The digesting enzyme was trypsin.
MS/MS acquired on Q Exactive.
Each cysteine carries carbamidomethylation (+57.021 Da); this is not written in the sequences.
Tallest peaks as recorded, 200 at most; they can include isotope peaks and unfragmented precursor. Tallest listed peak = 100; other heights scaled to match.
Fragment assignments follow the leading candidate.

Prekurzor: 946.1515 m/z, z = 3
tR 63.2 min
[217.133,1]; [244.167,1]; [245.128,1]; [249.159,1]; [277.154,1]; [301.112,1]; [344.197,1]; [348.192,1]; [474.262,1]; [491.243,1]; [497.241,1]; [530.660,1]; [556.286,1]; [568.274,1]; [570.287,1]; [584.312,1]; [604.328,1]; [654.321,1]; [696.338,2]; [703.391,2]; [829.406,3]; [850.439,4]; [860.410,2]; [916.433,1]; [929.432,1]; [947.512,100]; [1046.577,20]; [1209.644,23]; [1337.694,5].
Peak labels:
ion	m/z
y4	491.243
y5	604.328
y6	703.391
y8^2+	474.262
y9	1046.577
y10	1209.644
y11	1337.694
b2	277.154
b3	348.192
b8-NH3	829.406
b9-NH3	916.433
a2	249.159
internal-PF-CO	217.133
internal-PF	245.128
internal-GNE	301.112
internal-VPF	344.197
Possible sequences:
#1 YIAVGNEVSPLNGNAQYVPFVINAMR, probability 0.90
Molecular formula: C128H198N34O37S
Calculated monoisotopic mass: 2835.4378 Da
Precursor mass error: -1.8 ppm
Explained intensity: 35%